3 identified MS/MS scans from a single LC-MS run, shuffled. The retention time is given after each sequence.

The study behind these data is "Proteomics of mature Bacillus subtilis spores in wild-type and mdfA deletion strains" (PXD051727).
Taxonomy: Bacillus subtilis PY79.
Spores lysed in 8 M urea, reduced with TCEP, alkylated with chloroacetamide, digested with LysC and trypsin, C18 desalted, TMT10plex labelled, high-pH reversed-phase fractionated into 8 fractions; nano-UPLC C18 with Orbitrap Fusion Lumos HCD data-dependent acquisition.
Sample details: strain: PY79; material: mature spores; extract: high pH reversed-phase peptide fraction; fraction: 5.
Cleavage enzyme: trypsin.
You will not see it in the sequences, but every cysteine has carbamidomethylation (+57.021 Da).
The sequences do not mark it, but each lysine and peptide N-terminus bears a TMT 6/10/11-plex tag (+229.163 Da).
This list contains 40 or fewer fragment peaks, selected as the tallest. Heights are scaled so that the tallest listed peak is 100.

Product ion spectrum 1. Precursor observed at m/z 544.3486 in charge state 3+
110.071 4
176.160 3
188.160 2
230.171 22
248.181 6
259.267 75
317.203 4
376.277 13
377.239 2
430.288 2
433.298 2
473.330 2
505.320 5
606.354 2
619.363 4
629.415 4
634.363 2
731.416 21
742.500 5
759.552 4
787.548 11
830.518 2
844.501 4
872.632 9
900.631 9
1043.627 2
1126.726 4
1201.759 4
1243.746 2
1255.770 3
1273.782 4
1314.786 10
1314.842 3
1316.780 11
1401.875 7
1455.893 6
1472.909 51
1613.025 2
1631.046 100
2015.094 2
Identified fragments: 230.171 (whole tag); 317.203 (b1); 376.277 (y1); 430.288 (b2); 505.320 (y2); 634.363 (y3); 731.416 (y4); 759.552 (a3); 787.548 (b3); 844.501 (y5); 872.632 (a4); 900.631 (b4); 1126.726 (b6); 1201.759 (y6); 1255.770 (b7); 1314.842 (y7); 1631.046 (p)
Interpretation: SIKLPEEK
ID confidence: 99%
Next best: nothing close
Retention time: 46.5 min

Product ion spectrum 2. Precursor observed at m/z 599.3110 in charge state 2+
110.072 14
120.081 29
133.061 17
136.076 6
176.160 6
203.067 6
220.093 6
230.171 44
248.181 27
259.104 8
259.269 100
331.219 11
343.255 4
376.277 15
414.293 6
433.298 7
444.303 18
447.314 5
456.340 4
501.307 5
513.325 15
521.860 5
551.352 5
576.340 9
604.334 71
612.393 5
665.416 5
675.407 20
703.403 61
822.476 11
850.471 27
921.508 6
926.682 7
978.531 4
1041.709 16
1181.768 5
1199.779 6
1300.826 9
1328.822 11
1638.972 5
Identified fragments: 120.081 (immonium F); 133.061 (y1); 203.067 (y2-NH3); 220.093 (y2); 230.171 (whole tag); 259.104 (y3-H2O); 331.219 (b1); 444.303 (b2); 576.340 (a3); 604.334 (b3); 675.407 (a4); 703.403 (b4); 822.476 (a5); 850.471 (b5); 921.508 (b6); 978.531 (b7)
Interpretation: TICVFAGSN
ID confidence: 99%
Next best: nothing close
Retention time: 58.6 min

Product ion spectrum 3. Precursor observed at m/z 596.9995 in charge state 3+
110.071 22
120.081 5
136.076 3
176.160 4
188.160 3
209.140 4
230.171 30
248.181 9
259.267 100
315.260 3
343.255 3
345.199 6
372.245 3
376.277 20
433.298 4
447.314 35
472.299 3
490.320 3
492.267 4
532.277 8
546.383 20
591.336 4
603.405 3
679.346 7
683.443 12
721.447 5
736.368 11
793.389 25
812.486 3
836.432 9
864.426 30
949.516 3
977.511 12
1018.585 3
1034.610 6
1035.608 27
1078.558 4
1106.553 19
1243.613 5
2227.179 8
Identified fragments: 110.071 (immonium H); 120.081 (immonium F); 230.171 (whole tag); 372.245 (b2); 376.277 (y1); 447.314 (y2); 532.277 (b3); 546.383 (y3); 679.346 (b4); 683.443 (y4); 736.368 (b5); 793.389 (b6); 812.486 (y5); 836.432 (a7); 864.426 (b7); 949.516 (a8); 977.511 (b8); 1078.558 (a9); 1106.553 (b9); 1243.613 (b10)
Interpretation: AACFGGALEHVAK
ID confidence: 99%
Next best: nothing close
Retention time: 54.3 min